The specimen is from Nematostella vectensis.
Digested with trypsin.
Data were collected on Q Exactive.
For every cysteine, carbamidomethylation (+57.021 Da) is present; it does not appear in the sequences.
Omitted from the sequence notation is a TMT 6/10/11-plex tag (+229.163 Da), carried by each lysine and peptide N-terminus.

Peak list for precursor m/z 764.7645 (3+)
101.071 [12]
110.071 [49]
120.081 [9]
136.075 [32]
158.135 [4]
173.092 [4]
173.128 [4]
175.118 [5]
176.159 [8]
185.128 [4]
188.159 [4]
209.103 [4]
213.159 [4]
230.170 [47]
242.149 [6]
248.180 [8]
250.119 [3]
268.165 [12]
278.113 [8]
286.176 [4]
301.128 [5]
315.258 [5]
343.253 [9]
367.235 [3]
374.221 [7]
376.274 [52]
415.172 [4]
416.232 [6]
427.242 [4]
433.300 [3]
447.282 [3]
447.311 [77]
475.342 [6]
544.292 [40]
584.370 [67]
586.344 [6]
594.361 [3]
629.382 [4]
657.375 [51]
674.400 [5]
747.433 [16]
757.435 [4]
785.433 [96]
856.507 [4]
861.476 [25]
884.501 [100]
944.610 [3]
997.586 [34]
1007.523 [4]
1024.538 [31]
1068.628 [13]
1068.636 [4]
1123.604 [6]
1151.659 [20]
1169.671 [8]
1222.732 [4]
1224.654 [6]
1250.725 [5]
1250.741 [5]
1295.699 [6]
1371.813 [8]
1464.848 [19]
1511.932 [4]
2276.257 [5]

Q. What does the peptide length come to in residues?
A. Residues: 16.

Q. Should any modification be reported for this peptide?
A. Negative.

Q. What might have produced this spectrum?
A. GEQIQVLATVYNYHAK
Match probability: 0.99
Also possible: none in contention

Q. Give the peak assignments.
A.
immonium Q	101.071
immonium H	110.071
immonium Y	136.075
internal AT	173.092
internal LA	185.128
internal HA	209.103
internal VL	213.159
cleaved tag	230.170
internal QI	242.149
internal YN-28	250.119
internal LAT-18	268.165
internal YN	278.113
internal LAT	286.176
internal YH	301.128
y4(2+)	374.221
y1	376.274
internal NYH	415.172
b2	416.232
y2	447.311
b3	544.292
y3	584.370
a4	629.382
b4	657.375
y4	747.433
a5	757.435
b5	785.433
a6	856.507
y5	861.476
b6	884.501
b7	997.586
y6	1024.538
b8	1068.628
y7	1123.604
b9-18	1151.659
b9	1169.671
y8	1224.654
b10-18	1250.725
y9	1295.699

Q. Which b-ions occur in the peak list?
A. b2, b3, b4, b5, b6, b7, b8 and b9.

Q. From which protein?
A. Complement component C3 (NvC3-1, B9X080), residues 836 to 851.